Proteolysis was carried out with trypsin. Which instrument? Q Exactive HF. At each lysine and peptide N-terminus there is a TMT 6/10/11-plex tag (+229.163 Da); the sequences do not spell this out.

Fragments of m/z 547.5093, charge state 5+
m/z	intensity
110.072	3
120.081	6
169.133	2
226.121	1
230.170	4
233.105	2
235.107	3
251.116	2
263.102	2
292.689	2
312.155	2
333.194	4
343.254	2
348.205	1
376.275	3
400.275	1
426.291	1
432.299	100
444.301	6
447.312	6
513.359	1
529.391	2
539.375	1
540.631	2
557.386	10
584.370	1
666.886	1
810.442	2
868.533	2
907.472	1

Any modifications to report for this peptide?
No modification to report.

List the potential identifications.
ITLPVDFVTADKFDEHAK (confidence 0.99)

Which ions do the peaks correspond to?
{"Imm-H": 110.072, "Imm-F": 120.081, "intact tag": 230.170, "y3^2+": 292.689, "internal-PVD": 312.155, "b1": 343.254, "y4-H2O^2+": 348.205, "y1": 376.275, "b2-H2O": 426.291, "b2": 444.301, "y2": 447.312, "a3": 529.391, "b3-H2O": 539.375, "y10^3+": 540.631, "b3": 557.386, "y3": 584.370, "y7^2+": 666.886, "y10^2+": 810.442, "b6": 868.533}

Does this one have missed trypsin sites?
1 missed, following K12.

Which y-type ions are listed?
y1, y2, y3, y7 and y10.